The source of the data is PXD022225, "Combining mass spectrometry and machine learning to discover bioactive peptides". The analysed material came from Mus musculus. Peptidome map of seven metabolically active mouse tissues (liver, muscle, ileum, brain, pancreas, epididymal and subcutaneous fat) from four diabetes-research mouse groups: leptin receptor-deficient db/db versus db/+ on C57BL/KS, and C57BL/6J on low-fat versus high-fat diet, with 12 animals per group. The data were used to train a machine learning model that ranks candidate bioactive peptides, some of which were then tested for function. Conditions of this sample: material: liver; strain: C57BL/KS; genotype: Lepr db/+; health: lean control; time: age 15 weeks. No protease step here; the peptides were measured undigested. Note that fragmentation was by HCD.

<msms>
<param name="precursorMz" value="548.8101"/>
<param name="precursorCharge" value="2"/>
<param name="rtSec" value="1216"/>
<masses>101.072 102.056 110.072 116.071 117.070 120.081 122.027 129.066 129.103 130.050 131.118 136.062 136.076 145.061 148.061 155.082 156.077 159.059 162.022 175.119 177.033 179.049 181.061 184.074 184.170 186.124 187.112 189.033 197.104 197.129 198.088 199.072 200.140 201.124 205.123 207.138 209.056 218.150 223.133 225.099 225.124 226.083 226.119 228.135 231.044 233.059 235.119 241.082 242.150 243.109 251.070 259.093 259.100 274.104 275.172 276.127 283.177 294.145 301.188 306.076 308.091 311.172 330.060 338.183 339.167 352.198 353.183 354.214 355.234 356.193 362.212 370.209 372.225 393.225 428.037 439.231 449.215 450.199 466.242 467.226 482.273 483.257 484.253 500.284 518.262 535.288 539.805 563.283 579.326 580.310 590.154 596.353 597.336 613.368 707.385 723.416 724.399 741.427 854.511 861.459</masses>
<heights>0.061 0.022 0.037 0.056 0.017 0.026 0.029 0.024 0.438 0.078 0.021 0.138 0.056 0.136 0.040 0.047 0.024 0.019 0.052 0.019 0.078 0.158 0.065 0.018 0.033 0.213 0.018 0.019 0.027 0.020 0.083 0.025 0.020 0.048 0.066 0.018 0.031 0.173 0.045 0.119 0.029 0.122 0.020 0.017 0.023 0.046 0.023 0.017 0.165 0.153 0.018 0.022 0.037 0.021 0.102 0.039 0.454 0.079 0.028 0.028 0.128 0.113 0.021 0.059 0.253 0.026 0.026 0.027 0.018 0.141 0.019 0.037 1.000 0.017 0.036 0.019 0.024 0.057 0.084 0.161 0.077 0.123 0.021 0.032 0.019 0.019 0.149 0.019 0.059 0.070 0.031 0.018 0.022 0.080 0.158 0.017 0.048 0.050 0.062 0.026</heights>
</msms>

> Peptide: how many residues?
Its length is 10 residues.

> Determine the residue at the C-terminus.
Alanine, written A.

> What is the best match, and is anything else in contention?
QNLQLQPGKA (99%)

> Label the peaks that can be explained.
101.072 is a1, 155.082 is int. PG, 186.124 is int. GK, 200.140 is y2-H2O, 201.124 is y2-NH3, 218.150 is y2, 225.099 is b2-H2O, 226.083 is b2-NH3, 226.119 is int. QP, 228.135 is int. NL, 242.150 is int. LQ, 243.109 is b2, 275.172 is y3, 283.177 is int. PGK, 338.183 is b3-H2O, 339.167 is b3-NH3, 354.214 is y4-H2O, 355.234 is int. LQL, 356.193 is b3, 370.209 is int. QLQ, 372.225 is y4, 466.242 is b4-H2O, 467.226 is b4-NH3, 483.257 is y5-NH3, 484.253 is b4, 500.284 is y5, 539.805 is parent-H2O(2+), 579.326 is b5-H2O, 580.310 is b5-NH3, 597.336 is b5, 613.368 is y6, 707.385 is b6-H2O, 724.399 is y7-NH3, 741.427 is y7, 854.511 is y8, 861.459 is b8-H2O

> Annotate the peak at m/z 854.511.
At m/z 854.511: y8, corresponding to the last 8 residues (LQLQPGKA), charge 1+.

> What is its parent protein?
Sterol carrier protein 2 (Scp2, P32020), residues 536 to 545.